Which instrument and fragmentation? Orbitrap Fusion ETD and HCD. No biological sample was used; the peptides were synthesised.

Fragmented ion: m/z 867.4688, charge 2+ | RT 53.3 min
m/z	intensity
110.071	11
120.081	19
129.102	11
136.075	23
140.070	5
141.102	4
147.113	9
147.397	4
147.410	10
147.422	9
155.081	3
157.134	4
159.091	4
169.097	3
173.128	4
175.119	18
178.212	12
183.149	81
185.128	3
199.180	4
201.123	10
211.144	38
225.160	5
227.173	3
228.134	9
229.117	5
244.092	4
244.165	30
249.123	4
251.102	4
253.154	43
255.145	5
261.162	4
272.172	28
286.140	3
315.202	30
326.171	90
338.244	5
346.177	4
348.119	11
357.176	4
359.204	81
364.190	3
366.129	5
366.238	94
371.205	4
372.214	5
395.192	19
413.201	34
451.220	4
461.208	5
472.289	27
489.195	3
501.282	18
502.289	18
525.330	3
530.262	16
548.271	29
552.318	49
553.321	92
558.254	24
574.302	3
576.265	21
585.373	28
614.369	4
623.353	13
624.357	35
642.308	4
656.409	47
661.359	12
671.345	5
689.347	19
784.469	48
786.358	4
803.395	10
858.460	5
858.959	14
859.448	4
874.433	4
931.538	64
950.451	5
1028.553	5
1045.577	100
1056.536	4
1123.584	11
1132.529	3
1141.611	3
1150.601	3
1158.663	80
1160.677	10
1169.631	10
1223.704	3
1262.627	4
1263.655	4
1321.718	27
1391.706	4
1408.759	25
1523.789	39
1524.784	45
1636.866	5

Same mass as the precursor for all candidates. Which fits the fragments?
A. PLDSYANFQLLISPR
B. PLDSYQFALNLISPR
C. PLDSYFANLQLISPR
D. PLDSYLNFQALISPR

The answer is D. b and y ions matched in the spectrum: 16 for A, 16 for B, 16 for C and 23 for D.

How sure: 99%
Peak annotations: y9 = 1045.577, b3 = 326.171, y3 = 359.204, a2 = 183.149, y10 = 1158.663, y8 = 931.538, y7 = 784.469, y6 = 656.409, y13 isotope = 1524.784, y13 = 1523.789, b2 = 211.144, b4 = 413.201, a5 = 548.271, y2 = 272.172, y5 = 585.373, y4 = 472.289, y11 = 1321.718, y12 = 1408.759, b5-H2O = 558.254, imm(Y) = 136.075, b5 = 576.265, imm(F) = 120.081, b6 = 689.347, b4-H2O = 395.192, y1 = 175.119, prec-NH3++ = 858.959, y11++ = 661.359, int DSY-H2O = 348.119, b7 = 803.395, int IS = 201.123, int LN = 228.134, b6-H2O = 671.345, y9-NH3 = 1028.553, int NFQA = 461.208, int DSY = 366.129, prec-H2O++ = 858.460, y14 = 1636.866, int LD = 229.117, y2-NH3 = 255.145, b8 = 950.451, int IS-CO = 173.128, int LI-CO = 199.180, prec-NH3++ isotope = 859.448, int SY = 251.102, int SYL-H2O = 346.177, b11 = 1262.627, b7-NH3 = 786.358, int AL-CO = 157.134, int AL = 185.128, int LI = 227.173, b10-NH3 = 1132.529, int SYL = 364.190